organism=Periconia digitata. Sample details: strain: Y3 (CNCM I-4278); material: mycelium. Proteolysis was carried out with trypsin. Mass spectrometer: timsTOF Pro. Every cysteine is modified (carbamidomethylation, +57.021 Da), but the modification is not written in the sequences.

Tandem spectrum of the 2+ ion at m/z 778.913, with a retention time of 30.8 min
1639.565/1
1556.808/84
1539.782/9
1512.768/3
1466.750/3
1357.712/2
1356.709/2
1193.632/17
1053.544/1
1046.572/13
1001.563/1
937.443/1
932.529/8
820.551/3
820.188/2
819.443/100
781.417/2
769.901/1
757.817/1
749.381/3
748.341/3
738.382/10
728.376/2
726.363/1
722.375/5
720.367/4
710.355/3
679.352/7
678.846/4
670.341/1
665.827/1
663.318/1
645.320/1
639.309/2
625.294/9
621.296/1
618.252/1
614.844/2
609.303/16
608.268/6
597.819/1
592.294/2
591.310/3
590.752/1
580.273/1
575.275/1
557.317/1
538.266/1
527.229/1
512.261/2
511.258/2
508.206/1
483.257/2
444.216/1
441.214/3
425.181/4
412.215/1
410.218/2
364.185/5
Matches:
  TVYFNIPLPAHER [99%]
Bonds covered: 8 of 12
Protein: Phospholipid-transporting ATPase (PDIGIT_LOCUS1489, A0A9W4U3B6)
Location: 89-101
Protein's organism: Periconia digitata
Precursor neutral mass: 1555.811 Da
Order not fixed by the main ion series: T1-V2, P7-L8, H11-R13
Fragment annotation: 819.443: y7, 1556.808: p, 1193.632: y10, 609.303: y5, 1046.572: y9, 738.382: b6, 625.294: b5, 932.529: y8, 608.268: b5-NH3, 364.185: b3, 720.367: b6-H2O, 678.846: y11++, 425.181: internal YFN, 591.310: y5-H2O, 441.214: y3, 483.257: a4, 512.261: y4, 1356.709: y11, 1357.712: y11 isotope, 592.294: y5-NH3, 511.258: b4, 769.901: p-H2O++, 670.341: y11-NH3++, 538.266: internal YFNI